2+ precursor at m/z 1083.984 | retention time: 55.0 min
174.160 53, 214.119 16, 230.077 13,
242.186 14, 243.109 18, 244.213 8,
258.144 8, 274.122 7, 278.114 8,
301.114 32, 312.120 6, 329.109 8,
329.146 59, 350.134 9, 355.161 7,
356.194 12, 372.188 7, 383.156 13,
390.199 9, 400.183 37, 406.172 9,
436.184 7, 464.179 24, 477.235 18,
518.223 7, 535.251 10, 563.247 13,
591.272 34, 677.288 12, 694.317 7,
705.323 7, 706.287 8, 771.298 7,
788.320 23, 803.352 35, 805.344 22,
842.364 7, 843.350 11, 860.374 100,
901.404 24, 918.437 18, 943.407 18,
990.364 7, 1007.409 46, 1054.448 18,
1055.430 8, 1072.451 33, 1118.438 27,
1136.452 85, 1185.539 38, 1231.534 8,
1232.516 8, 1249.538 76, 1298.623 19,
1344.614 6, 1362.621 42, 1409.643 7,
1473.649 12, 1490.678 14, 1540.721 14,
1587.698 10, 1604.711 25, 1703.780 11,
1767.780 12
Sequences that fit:
1) VNDAYNQLIEM[Oxidation]GPDNSNEK, probability 99%
Chemical formula: C89H139N25O36S
Calculated mass: 2165.9535 Da
Intensity explained: 86%
Bonds covered: 14 of 18
Order taken from the database: V1-N2, P13-D14, N17-K19
Ions assigned:
ion	m/z
y3	390.199
y4	477.235
y5	591.272
y7	803.352
y8	860.374
y9	1007.409
y10	1136.452
y11	1249.538
y12	1362.621
y13	1490.678
y14	1604.711
y15	1767.780
b2	214.119
b3	329.146
b4	400.183
b5	563.247
b6	677.288
b7	805.344
b8	918.437
y2-H2O	258.144
y3-H2O	372.188
y8-H2O	842.364
y8-NH3	843.350
y9-CH4SO	943.407
y10-CH4SO	1072.451
y10-H2O	1118.438
y11-CH4SO	1185.539
y11-H2O	1231.534
y11-NH3	1232.516
y12-CH4SO	1298.623
y12-H2O	1344.614
y13-NH3	1473.649
y14-CH4SO	1540.721
y14-NH3	1587.698
y15-CH4SO	1703.780
b3-NH3	312.120
b4-NH3	383.156
b7-NH3	788.320
b8-NH3	901.404
a5	535.251
int(ND)	230.077
int(NQ)	243.109
int(YN)	278.114
int(NDA)	301.114
int(DAY)	350.134
int(NQL)	356.194
int(YNQ)	406.172
int(NDAY)	464.179

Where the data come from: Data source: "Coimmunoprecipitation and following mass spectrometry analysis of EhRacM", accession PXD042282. Sample from Entamoeba histolytica HM-1:IMSS. Recorded for this sample: strain: HM-1:IMSS; material: trophozoites; genotype: HA-EhRacM overexpression; treatment: DSP crosslinking; medium: BIS medium; extract: anti-HA co-immunoprecipitation eluate. The protein sample was treated with trypsin for digestion. The mass spectrometer used for acquisition was Orbitrap Fusion Lumos.